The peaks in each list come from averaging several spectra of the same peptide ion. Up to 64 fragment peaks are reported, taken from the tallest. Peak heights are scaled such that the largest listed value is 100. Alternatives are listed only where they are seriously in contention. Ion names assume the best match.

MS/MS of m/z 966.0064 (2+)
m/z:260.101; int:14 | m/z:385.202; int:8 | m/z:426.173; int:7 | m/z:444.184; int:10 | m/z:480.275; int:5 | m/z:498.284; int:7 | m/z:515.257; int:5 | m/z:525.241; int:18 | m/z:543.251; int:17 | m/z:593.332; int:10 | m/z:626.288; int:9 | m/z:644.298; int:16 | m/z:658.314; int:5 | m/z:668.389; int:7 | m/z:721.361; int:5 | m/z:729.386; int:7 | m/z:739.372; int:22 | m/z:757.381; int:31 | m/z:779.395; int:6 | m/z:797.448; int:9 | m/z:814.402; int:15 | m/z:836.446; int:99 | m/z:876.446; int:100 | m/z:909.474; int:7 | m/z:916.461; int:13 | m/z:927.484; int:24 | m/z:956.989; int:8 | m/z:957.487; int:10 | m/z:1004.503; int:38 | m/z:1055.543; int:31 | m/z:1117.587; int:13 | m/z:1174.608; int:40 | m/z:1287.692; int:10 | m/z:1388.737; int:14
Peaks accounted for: 876.446 = y8; 836.446 = y16(2+); 1174.608 = y11; 1004.503 = y9; 757.381 = b7; 1055.543 = b10; 927.484 = b9; 739.372 = b7-H2O; 525.241 = b5-H2O; 543.251 = b5; 644.298 = b6; 814.402 = b8; 260.101 = b2; 1388.737 = y13; 916.461 = y17(2+); 1117.587 = y10; 593.332 = y5; 1287.692 = y12; 957.487 = precursor-NH3(2+); 444.184 = b4; 626.288 = b6-H2O; 385.202 = internal PSVT; 956.989 = precursor-H2O(2+); 426.173 = b4-H2O; 498.284 = internal PSVTL; 909.474 = b9-H2O; 729.386 = a7; 779.395 = y7; 515.257 = a5
Plausible peptides:
* VC(cam)PSVTLGLQPGEAFTVR (99%)
Modifications: carbamidomethylation on C2
Matched intensity: 95%
Bonds covered: 11 of 17
Order not fixed by the main ion series: P3-S4, G12-E13, A14-R18

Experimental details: Sample origin: Zea mays. Fragmented using CID.